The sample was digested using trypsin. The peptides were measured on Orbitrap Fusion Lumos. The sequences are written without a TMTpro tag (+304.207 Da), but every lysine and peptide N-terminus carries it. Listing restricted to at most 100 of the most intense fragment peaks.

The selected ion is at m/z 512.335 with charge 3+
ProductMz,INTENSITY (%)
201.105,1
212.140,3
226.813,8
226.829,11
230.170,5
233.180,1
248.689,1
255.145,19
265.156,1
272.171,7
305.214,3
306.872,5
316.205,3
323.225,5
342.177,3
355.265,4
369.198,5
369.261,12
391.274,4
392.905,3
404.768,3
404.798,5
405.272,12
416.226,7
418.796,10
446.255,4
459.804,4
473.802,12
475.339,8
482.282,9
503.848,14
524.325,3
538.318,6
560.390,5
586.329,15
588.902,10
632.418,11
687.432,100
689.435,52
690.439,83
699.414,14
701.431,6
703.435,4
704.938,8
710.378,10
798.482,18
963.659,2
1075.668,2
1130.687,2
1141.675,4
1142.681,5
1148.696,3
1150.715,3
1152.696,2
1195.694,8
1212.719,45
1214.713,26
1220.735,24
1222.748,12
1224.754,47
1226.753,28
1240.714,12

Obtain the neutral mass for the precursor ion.
(m/z − 1.00728) × 3 = 1533.983 Da.

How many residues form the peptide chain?
9 residues.

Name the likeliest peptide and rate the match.
KVIGIGSPR
Match confidence: very strong, 99%
Could also be: none found

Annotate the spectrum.
255.145 y2-NH3; 265.156 y5^2; 272.171 y2; 305.214 cleaved tag; 342.177 y3-NH3; 369.261 b1^2; 416.226 y4; 418.796 b2^2; 475.339 b3^2; 503.848 b4^2; 560.390 b5^2; 586.329 y6; 588.902 b6^2; 632.418 b7^2; 699.414 y7; 798.482 y8

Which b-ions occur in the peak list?
b1, b2, b3, b4, b5, b6 and b7.

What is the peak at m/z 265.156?
You are looking at y5^2 at m/z 265.156, which corresponds to the last 5 residues (IGSPR), charge 2+.

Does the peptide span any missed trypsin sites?
Yes, 1: after K1.

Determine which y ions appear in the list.
y2, y4, y5, y6, y7 and y8.